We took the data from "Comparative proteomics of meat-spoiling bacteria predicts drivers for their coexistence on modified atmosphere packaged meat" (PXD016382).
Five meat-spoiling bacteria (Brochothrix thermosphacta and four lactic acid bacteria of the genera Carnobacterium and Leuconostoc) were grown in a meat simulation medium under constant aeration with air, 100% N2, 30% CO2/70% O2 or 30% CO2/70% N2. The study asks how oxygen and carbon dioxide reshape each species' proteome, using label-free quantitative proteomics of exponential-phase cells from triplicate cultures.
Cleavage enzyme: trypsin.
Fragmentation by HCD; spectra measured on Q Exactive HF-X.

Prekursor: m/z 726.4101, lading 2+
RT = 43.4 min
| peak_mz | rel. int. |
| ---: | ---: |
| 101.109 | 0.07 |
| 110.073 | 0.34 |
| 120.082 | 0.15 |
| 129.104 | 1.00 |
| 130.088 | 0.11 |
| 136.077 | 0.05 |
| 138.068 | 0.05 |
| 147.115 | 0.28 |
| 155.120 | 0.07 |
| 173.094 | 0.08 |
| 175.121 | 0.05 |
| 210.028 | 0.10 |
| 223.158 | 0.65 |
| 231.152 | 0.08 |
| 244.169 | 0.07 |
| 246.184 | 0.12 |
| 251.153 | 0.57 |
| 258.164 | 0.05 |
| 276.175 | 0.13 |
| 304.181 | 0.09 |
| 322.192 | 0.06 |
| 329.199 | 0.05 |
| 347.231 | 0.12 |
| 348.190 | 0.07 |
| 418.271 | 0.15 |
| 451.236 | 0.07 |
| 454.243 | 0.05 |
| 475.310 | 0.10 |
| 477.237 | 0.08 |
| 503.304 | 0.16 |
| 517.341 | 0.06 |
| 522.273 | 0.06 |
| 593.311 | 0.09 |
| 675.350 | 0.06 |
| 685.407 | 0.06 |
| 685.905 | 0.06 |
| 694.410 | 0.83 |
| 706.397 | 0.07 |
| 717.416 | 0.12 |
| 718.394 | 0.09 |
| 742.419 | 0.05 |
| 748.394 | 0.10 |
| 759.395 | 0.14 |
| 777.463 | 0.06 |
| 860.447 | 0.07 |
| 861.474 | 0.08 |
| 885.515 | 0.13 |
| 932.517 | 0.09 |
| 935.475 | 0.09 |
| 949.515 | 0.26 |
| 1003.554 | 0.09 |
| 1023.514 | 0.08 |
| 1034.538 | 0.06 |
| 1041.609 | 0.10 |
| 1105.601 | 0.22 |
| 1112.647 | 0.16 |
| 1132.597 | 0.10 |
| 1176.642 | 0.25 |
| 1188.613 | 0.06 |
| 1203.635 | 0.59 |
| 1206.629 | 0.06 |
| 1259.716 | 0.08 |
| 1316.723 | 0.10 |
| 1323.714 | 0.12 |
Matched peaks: 147.115 = y_1, 246.184 = y_2, 347.231 = y_3, 418.271 = y_4, 517.341 = y_5, 777.463 = y_7, 949.515 = y_9, 1105.601 = y_11, 1176.642 = y_12, 1323.714 = y_13, 276.175 = b_2, 503.304 = b_5, 675.350 = b_7, 935.475 = b_9, 1034.538 = b_10, 1206.629 = b_12, 129.104 = y_1-H2O, 130.088 = y_1-NH3, 885.515 = y_9-CH4SO, 1041.609 = y_11-CH4SO, 1112.647 = y_12-CH4SO, 1259.716 = y_13-CH4SO, 258.164 = b_2-H2O, 329.199 = b_3-H2O, 1188.613 = b_12-H2O, 101.109 = a_1, 475.310 = a_5, 694.410 = precursor-CH4SO++, 120.082 = imm(F)
Top candidate: KFAGVGDM[Oxidation]IVATVK - confident
Chemical formula: C65H110N16O19S | Theoretical neutral mass: 1450.7854 Da | Error: +13.9 ppm | Share of listed intensity explained: 53% | Protein: Large ribosomal subunit protein uL14 (rplN, A0AB35G093) | Position in protein: 31-44 | Organism: Leuconostoc gelidum | Measured neutral mass: 1450.806 Da
Apparently also in the isolation window: HIAEAAISAIESNK, 2+, precursor 727.39. Ions: 251.153 = b_2, 322.192 = b_3, 348.190 = y_3, 451.236 = b_4, 477.237 = y_4, 522.273 = b_5, 593.311 = b_6, 706.397 = b_7, 748.394 = y_7, 861.474 = y_8, 932.517 = y_9, 1003.554 = y_10, 1132.597 = y_11, 1203.635 = y_12, 1316.723 = y_13